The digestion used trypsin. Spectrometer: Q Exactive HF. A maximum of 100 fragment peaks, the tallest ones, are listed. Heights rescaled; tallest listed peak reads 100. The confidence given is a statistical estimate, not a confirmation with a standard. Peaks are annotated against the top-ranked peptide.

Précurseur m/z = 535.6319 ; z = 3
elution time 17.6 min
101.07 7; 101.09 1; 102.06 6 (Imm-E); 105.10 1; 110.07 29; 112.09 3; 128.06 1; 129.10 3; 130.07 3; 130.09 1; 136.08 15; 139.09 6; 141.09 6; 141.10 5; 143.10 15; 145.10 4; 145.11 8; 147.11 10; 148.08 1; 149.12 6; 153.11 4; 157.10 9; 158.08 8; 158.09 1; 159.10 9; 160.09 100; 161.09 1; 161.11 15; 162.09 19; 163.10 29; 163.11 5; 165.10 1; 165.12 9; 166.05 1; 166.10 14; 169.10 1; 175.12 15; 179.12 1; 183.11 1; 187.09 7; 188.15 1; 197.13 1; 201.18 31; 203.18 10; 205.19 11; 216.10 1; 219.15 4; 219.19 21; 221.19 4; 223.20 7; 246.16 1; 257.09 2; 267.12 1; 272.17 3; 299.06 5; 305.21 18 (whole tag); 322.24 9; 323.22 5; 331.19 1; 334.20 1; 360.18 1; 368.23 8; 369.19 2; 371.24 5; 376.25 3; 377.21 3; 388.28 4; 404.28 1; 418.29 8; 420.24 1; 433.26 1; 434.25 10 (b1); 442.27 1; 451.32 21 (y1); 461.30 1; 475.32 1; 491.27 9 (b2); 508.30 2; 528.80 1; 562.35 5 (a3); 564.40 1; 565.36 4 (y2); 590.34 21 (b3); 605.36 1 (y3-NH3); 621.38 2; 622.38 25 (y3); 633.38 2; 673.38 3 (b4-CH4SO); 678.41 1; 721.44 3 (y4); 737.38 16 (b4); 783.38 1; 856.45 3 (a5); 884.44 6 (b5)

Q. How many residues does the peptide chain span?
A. 9 residues long.

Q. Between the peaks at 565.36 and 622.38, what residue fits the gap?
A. The gap comes to 57.02. The residue that fits is glycine (G), residue mass 57.02.

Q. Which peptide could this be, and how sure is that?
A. [iTRAQ8plex]-EGVM[Oxidation]FVGNK[iTRAQ8plex] (confidence 90%)